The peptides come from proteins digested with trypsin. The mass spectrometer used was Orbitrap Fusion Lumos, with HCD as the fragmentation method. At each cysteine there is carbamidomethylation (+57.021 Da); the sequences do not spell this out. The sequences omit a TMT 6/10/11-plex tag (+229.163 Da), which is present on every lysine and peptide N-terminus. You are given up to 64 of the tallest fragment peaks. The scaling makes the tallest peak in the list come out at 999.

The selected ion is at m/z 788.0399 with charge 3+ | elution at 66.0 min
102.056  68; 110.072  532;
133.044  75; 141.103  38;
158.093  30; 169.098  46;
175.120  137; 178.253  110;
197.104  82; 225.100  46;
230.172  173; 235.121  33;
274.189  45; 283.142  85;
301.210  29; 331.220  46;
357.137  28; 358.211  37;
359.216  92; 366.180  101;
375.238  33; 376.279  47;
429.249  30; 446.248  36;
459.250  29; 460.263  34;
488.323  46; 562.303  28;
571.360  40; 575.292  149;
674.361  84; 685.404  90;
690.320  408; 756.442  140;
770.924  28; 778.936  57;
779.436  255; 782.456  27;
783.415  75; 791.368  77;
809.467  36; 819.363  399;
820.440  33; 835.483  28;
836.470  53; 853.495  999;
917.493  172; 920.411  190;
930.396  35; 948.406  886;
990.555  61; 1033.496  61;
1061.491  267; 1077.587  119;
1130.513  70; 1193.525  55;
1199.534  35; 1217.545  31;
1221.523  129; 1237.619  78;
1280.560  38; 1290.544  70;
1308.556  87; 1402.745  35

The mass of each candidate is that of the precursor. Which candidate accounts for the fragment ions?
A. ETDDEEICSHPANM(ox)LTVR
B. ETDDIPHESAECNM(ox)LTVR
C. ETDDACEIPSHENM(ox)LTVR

A
Matched b and y ions per candidate: 16 for A, 8 for B and 8 for C.

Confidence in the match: confident, 99%
Annotated peaks:
102.06  immonium E
110.07  immonium H
133.04  immonium C(cam)
141.10  int. PA-CO
158.09  y1-NH3+
169.10  int. PA
175.12  y1+
197.10  int. SH-CO
225.10  int. SH
230.17  cleaved tag
235.12  int. HP
274.19  y2+
283.14  int. PAN
331.22  a1+
358.21  y3-NH3+
359.22  b1+
375.24  y3+
459.25  y8++
460.26  b2+
488.32  y4+
571.36  y5-CH4SO+
575.29  b3+
685.40  y6-CH4SO+
690.32  b4+
756.44  y7-CH4SO+
791.37  a5+
819.36  b5+
820.44  y7+
853.50  y8-CH4SO+
917.49  y8+
920.41  a6+
930.40  b6-H2O+
948.41  b6+
990.56  y9-CH4SO+
1033.50  a7+
1061.49  b7+
1077.59  y10-CH4SO+
1193.53  a8+
1221.52  b8+
1237.62  y11-CH4SO+
1280.56  a9+
1290.54  b9-H2O+
1308.56  b9+